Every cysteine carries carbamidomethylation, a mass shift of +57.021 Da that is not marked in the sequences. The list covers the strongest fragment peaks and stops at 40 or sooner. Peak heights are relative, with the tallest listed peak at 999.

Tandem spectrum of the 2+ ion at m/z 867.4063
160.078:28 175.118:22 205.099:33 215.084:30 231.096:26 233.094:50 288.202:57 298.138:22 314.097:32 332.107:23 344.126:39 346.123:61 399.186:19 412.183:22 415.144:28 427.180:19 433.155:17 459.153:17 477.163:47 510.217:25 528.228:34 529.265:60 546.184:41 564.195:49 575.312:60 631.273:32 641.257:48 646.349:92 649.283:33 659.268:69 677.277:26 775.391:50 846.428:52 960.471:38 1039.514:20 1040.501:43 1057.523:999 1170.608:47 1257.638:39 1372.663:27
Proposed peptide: MTEDSLPNAEAGTEIR [very strong]
Modified residues: none
Elemental formula: C70H116N20O29S
Monoisotopic mass: 1732.7938 Da
Bond coverage: 12 of 15
Species: Mycolicibacterium smegmatis
Peak identities: 175.12 y1 | 288.20 y2 | 575.31 y5 | 646.35 y6 | 775.39 y7 | 846.43 y8 | 960.47 y9 | 1057.52 y10 | 529.27 y10++ | 1170.61 y11 | 1257.64 y12 | 1372.66 y13 | 233.09 b2 | 477.16 b4 | 564.20 b5 | 677.28 b6 | 1039.51 y10-H2O | 1040.50 y10-NH3 | 215.08 b2-H2O | 344.13 b3-H2O | 459.15 b4-H2O | 546.18 b5-H2O | 659.27 b6-H2O | 205.10 a2 | 649.28 a6 | 231.10 internal TE | 314.10 internal EDS-H2O | 332.11 internal EDS | 346.12 internal TED | 412.18 internal PNAE | 433.16 internal TEDS

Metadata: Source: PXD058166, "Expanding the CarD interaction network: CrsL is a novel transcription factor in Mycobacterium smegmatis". Sample species: Mycolicibacterium smegmatis. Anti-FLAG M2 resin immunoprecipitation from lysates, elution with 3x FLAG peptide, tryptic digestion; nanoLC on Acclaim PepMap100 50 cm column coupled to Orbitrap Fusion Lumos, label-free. Sample conditions: material: cells; genotype: wild type (untagged); time: stationary phase (24 h); medium: Middlebrook 7H9 with 0.2% glycerol and 0.05% Tween 80; extract: anti-FLAG immunoprecipitation eluate. Proteins were cut into peptides with trypsin. Acquired on Orbitrap Fusion Lumos with HCD.